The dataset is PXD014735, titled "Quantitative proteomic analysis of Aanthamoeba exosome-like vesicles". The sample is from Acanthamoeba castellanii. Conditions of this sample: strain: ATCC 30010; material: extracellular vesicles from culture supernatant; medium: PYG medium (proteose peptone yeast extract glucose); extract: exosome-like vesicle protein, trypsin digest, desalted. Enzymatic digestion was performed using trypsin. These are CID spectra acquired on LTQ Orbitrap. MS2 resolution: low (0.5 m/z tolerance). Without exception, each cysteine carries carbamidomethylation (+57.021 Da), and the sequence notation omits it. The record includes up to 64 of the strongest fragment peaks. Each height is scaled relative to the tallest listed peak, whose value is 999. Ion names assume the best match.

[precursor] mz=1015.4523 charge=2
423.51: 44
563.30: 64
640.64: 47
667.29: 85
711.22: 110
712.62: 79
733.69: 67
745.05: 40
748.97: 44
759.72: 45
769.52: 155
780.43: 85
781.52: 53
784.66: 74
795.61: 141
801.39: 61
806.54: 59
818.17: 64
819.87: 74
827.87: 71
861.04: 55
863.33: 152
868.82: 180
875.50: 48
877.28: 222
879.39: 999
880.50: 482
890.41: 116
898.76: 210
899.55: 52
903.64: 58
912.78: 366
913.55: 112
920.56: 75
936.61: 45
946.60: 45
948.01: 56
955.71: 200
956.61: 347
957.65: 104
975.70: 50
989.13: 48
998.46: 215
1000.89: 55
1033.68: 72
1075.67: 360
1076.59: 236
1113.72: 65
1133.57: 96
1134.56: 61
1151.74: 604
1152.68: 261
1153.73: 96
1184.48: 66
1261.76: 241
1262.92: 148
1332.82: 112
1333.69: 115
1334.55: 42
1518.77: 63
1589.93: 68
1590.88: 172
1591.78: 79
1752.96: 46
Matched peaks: [(879.39, "b(7)"), (1151.74, "y(11)"), (880.50, "b(7) iso1"), (912.78, "b(16)^2"), (1075.67, "b(9)"), (1152.68, "y(11) iso1"), (1261.76, "b(10)"), (1076.59, "b(9) iso1"), (877.28, "b(15)^2"), (955.71, "y(9)"), (769.52, "y(8)"), (1262.92, "b(10) iso1"), (795.61, "b(14)^2"), (1333.69, "b(11) iso1"), (1332.82, "b(11)"), (780.43, "b(6)"), (1589.93, "b(14)"), (1518.77, "b(13)"), (781.52, "b(6) iso1"), (1752.96, "b(15)"), (423.51, "y(4)-H2O")]
Assignment: FMDRDDVPVWAGEAYAST
Confidence in the match: firm, 99%
Mods: none; Chemical formula: C90H128N22O30S; Share of listed intensity explained: 57%; Bonds covered: 9 of 17; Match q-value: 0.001; Organism: Acanthamoeba castellanii; Observed mass: 2028.890 Da; Specificity: one end was not made by the enzyme